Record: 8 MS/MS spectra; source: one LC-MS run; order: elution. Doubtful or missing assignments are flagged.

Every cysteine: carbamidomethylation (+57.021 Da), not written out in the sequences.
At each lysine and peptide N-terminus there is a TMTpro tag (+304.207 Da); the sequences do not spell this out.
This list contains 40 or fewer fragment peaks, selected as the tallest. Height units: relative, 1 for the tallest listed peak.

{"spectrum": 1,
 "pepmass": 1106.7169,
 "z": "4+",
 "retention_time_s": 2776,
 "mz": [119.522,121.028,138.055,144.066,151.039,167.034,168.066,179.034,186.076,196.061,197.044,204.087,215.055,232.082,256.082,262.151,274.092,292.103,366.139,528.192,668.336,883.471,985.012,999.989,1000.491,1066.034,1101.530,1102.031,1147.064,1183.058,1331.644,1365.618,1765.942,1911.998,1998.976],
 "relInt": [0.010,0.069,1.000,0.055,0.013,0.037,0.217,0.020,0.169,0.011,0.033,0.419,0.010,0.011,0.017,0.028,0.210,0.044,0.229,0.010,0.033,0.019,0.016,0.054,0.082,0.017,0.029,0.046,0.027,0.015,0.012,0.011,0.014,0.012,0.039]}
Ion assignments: none
Top hit: no confident match

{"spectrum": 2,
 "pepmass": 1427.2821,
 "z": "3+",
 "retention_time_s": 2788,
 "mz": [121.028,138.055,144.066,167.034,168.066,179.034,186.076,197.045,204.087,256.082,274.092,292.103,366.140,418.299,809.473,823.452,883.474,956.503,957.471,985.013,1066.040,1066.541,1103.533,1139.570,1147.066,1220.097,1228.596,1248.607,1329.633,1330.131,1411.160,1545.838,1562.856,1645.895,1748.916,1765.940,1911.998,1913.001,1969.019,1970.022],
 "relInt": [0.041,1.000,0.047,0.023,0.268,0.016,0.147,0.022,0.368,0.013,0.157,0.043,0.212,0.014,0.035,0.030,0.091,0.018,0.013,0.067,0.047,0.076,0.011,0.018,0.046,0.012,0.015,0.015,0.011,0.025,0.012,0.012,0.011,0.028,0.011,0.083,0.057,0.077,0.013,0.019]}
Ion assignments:
418.299: b1 +L
809.473: b4 +YLD
138.055: oxonium HexNAc fragment
144.066: oxonium HexNAc fragment
168.066: oxonium HexNAc-2H2O
186.076: oxonium HexNAc-H2O
204.087: oxonium HexNAc
274.092: oxonium NeuAc-H2O
292.103: oxonium NeuAc
366.140: oxonium HexHexNAc
883.474: Y1(2+)
956.503: Y1+Fuc(2+)
985.013: Y2(2+)
1066.040: Y3(2+)
1147.066: Y4(2+)
1562.856: Y0
1765.940: Y1
1911.998: Y1+Fuc
1969.019: Y2
1066.541: Y3(2+)+i
1913.001: Y1+Fuc+i
1970.022: Y2+i
Top hit: LYLDHNN[Glycan:HexNAc5Hex6Fuc1NeuAc2]LTR as its M+1 isotope (prob. 0.90)
Bonds covered: 2 of 9; Source protein: Fibromodulin (FMOD, Q06828); Organism: Homo sapiens

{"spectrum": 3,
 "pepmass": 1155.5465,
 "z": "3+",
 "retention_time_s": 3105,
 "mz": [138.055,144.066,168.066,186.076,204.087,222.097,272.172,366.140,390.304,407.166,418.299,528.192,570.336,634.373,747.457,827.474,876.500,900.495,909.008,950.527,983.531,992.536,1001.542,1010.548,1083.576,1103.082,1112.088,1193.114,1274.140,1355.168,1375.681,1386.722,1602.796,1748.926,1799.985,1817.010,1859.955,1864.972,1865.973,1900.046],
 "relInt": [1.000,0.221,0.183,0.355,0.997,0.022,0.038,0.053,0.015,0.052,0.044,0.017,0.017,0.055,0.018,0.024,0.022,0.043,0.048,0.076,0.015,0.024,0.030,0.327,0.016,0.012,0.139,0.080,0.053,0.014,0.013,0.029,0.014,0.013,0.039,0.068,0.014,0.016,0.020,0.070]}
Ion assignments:
272.172: y2 +PR
570.336: y5 +ANI
827.474: y8 +GSL
418.299: b1 +I
634.373: b3 +TD
747.457: b4 +I
876.500: b5 +E
390.304: a1
138.055: oxonium HexNAc fragment
144.066: oxonium HexNAc fragment
168.066: oxonium HexNAc-2H2O
186.076: oxonium HexNAc-H2O
204.087: oxonium HexNAc
366.140: oxonium HexHexNAc
528.192: oxonium Hex2HexNAc
909.008: Y0(2+)
1010.548: Y1(2+)
1083.576: Y1+Fuc(2+)
1112.088: Y2(2+)
1193.114: Y3(2+)
1274.140: Y4(2+)
1355.168: Y5(2+)
1817.010: Y0
Top hit: ITDIEN[Glycan:HexNAc5Hex3Fuc1]GSLANIPR (prob. 0.90)
Precursor error: +0.8 ppm; Bonds covered: 7 of 13; Source protein: Asporin (ASPN, Q9BXN1); Organism: Homo sapiens

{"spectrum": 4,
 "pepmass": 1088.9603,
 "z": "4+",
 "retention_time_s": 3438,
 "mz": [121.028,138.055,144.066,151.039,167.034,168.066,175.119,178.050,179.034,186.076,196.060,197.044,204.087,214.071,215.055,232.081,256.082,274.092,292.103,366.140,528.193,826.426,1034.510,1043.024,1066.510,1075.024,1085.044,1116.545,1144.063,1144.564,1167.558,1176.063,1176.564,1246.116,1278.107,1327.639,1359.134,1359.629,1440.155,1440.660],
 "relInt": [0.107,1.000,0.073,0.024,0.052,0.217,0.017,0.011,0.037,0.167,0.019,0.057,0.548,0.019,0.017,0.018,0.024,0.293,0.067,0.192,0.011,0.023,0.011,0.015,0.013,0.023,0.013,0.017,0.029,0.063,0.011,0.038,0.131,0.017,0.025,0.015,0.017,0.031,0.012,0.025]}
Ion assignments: none
Top hit: not identified

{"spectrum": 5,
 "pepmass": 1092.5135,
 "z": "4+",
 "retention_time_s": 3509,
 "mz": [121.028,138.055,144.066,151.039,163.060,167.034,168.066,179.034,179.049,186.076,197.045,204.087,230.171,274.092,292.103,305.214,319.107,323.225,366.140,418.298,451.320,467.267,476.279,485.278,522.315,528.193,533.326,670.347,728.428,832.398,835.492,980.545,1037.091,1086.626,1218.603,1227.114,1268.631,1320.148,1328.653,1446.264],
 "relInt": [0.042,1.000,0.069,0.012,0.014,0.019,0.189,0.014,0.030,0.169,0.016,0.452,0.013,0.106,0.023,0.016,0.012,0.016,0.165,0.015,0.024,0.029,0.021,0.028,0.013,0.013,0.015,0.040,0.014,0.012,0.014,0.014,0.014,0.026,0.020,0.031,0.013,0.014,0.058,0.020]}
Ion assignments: none
Top hit: unassigned

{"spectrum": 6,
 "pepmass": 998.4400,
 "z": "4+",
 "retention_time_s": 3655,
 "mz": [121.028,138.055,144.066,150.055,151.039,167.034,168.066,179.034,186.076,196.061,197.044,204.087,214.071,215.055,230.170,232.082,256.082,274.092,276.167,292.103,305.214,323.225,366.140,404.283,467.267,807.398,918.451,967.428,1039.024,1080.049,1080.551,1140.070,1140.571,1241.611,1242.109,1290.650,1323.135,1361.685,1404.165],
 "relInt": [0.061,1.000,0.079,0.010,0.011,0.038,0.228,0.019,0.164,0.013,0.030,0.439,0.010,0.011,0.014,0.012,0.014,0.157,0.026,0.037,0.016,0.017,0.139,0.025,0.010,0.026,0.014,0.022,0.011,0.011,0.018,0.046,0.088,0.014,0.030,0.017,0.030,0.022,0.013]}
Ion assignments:
276.167: y2 +TR
404.283: b1 +V
807.398: b4 +CQD
967.428: b5 +C
1290.650: b8 +PLL
1361.685: b9 +A
138.055: oxonium HexNAc fragment
144.066: oxonium HexNAc fragment
168.066: oxonium HexNAc-2H2O
186.076: oxonium HexNAc-H2O
204.087: oxonium HexNAc
274.092: oxonium NeuAc-H2O
292.103: oxonium NeuAc
366.140: oxonium HexHexNAc
1140.070: Y1(2+)
1241.611: Y2(2+)
305.214: intact tag
1140.571: Y1(2+)+i
1242.109: Y2(2+)+i
Top hit: VCQDCPLLAPLN[Glycan:HexNAc4Hex5NeuAc1]DTR as its M+1 isotope (prob. 0.90)
Bonds covered: 6 of 14; Source protein: Alpha-2-HS-glycoprotein (AHSG, P02765); Organism: Homo sapiens

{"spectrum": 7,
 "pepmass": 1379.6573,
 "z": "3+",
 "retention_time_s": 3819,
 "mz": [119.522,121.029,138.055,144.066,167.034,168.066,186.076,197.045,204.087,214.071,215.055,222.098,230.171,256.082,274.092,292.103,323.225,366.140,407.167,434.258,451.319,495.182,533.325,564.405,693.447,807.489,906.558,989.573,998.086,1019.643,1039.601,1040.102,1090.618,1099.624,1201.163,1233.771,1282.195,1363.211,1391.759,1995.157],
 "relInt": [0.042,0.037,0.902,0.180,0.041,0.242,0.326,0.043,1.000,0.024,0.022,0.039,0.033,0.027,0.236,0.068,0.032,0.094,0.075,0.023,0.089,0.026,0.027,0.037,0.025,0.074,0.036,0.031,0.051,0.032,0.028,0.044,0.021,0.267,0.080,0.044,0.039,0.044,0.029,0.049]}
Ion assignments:
451.319: y1 +K
564.405: y2 +L
693.447: y3 +E
807.489: y4 +N
906.558: y5 +V
1019.643: y6 +L
1233.771: y8 +TL
434.258: b1 +E
533.325: b2 +V
138.055: oxonium HexNAc fragment
144.066: oxonium HexNAc fragment
168.066: oxonium HexNAc-2H2O
186.076: oxonium HexNAc-H2O
204.087: oxonium HexNAc
274.092: oxonium NeuAc-H2O
292.103: oxonium NeuAc
366.140: oxonium HexHexNAc
998.086: Y0(2+)
1099.624: Y1(2+)
1201.163: Y2(2+)
1282.195: Y3(2+)
1363.211: Y4(2+)
1995.157: Y0
Top hit: EVN[Glycan:HexNAc6Hex3Fuc1NeuAc1]DTLLVNELK (prob. 0.90)
Precursor error: +1.8 ppm; Bonds covered: 9 of 11; Source protein: Periostin (POSTN, Q15063); Organism: Homo sapiens

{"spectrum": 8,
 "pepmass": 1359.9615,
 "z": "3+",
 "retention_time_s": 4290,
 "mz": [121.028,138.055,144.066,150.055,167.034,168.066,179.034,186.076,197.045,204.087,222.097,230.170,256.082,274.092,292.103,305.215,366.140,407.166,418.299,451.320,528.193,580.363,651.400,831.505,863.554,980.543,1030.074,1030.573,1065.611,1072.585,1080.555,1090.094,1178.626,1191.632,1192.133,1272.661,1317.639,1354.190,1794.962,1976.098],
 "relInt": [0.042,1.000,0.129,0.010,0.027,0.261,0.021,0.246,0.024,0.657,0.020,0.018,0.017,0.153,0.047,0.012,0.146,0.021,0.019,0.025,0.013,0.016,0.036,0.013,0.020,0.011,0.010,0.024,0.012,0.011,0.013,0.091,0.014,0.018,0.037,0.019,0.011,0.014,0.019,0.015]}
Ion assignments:
451.320: y1 +K
580.363: y2 +E
651.400: y3 +A
863.554: y5 +LV
1065.611: y7 +SD
138.055: oxonium HexNAc fragment
144.066: oxonium HexNAc fragment
168.066: oxonium HexNAc-2H2O
186.076: oxonium HexNAc-H2O
204.087: oxonium HexNAc
366.140: oxonium HexHexNAc
528.193: oxonium Hex2HexNAc
1090.094: Y1(2+)
1191.632: Y2(2+)
1272.661: Y3(2+)
1976.098: Y0
305.215: intact tag
1192.133: Y2(2+)+i
Top hit: NMTLFSDLVAEK plus an N-glycan near 2102 Da; its composition is open (prob. 0.90)

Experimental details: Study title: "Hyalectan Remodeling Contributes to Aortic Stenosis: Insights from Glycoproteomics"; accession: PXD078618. Taxon: Homo sapiens. Glycoproteomic profiling of human aortic valve leaflets to study extracellular matrix and proteoglycan (hyalectan) remodeling in calcific aortic valve disease. Control valves from transplant donors were compared with noncalcified and calcified regions of diseased valves, multiplexed by TMTpro labelling with a pooled reference channel. The sample: material: aortic valve leaflet; extract: guanidine HCl extract, glycopeptide enriched (HILIC-Z); multiplexed groups: control valve, noncalcified and calcified regions of diseased valve, pooled reference. Digest: trypsin. Fragmentation: HCD; instrument: Orbitrap Ascend.